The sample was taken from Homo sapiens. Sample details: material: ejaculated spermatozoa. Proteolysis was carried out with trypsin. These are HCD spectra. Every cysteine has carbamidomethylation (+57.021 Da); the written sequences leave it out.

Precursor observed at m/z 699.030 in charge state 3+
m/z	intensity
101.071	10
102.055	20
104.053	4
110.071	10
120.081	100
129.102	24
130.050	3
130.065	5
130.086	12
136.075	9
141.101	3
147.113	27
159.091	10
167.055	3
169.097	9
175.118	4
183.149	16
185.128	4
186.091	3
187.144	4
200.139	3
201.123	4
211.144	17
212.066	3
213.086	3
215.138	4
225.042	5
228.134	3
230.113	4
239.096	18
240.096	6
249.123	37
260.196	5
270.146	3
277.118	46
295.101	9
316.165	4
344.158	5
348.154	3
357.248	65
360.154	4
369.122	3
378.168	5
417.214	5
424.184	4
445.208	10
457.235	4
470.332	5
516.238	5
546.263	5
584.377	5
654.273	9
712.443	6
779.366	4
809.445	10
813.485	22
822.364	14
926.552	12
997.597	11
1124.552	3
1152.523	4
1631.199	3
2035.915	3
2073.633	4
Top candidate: FEFETPAFEALTQNIPIK
Confidence in the match: confident
Next best: none close
Modified residues: none
Chemical formula: C99H147N21O29
Theoretical neutral mass: 2094.0674 Da
Explained intensity: 79%
Residues whose order the peaks leave open: F1-E2, E4-T5, P6-A7, F8-E9
Labelled peaks: 101.07 = Q immonium | 102.06 = E immonium | 120.08 = F immonium | 129.10 = y1-18 | 130.09 = y1-17 | 141.10 = int(PA-28) | 147.11 = y1 | 169.10 = int(PA) | 183.15 = int(IP-28) | 185.13 = int(AL) | 187.14 = int(LT-28) | 200.14 = int(NI-28) | 211.14 = int(IP) | 215.14 = int(LT) | 228.13 = int(NI) | 230.11 = int(TQ) | 249.12 = a2 | 260.20 = y2 | 270.15 = int(TPA) | 277.12 = b2 | 316.17 = int(PAF) | 344.16 = int(TQN) | 348.15 = int(AFE) | 357.25 = y3 | 360.15 = int(FET-18) | 378.17 = int(FET) | 417.21 = int(TPAF) | 424.18 = b3 | 445.21 = int(PAFE) | 457.24 = int(LTQN) | 470.33 = y4 | 584.38 = y5 | 654.27 = b5 | 712.44 = y6 | 813.49 = y7 | 822.36 = b7 | 926.55 = y8 | 997.60 = y9